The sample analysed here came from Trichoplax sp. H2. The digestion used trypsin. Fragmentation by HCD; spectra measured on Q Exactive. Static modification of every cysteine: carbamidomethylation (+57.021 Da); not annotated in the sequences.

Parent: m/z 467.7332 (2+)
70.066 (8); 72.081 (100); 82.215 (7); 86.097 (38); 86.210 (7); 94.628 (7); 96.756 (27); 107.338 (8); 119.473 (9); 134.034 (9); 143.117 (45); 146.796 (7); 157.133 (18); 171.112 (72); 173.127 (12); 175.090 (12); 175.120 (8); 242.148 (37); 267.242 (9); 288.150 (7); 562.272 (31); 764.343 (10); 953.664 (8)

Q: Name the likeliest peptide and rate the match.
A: VAAMGVACR (fairly confident, 95%)

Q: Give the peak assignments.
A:
72.08	Imm-V
143.12	a2
171.11	b2
175.12	y1
242.15	b3
562.27	y5
764.34	y7

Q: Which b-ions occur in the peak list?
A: b2 and b3.

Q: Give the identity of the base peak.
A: The peak at m/z 72.081 comes from Imm-V, that is, the immonium ion of valine.